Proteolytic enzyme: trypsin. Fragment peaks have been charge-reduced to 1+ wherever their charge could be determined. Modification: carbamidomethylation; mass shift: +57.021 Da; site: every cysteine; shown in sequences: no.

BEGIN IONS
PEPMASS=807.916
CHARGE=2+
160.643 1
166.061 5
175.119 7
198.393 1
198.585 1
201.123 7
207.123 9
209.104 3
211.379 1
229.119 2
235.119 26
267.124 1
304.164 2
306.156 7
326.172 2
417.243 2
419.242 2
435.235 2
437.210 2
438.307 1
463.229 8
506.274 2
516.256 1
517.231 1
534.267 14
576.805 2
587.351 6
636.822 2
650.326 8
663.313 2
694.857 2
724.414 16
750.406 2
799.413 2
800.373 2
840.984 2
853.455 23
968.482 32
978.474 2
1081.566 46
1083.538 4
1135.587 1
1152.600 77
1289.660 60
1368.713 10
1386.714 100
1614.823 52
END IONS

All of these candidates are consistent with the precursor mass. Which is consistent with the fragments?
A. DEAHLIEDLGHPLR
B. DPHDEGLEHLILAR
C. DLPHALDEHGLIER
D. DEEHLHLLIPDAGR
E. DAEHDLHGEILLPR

Selected: C, DLPHALDEHGLIER. Number of matched b and y ions: 2 for A, 2 for B, 17 for C, 2 for D and 2 for E.

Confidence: 99%
Peak identities: 175.119 [y1], 201.123 [a2], 207.123 [PH-CO internal], 209.104 [HA internal], 229.119 [b2], 235.119 [PH internal], 304.164 [y2], 306.156 [PHA internal], 326.172 [b3], 417.243 [y3], 419.242 [LPHA internal], 435.235 [a4], 437.210 [b8-H2O++], 463.229 [b4], 506.274 [a5], 516.256 [b5-H2O], 534.267 [b5], 576.805 [y10++], 587.351 [y5], 636.822 [y11-NH3++], 663.313 [PHALDE internal], 724.414 [y6], 750.406 [y13++], 799.413 [precursor-NH3++], 853.455 [y7], 968.482 [y8], 1081.566 [y9], 1135.587 [y10-NH3], 1152.600 [y10], 1289.660 [y11], 1368.713 [y12-H2O], 1386.714 [y12], 1614.823 [precursor]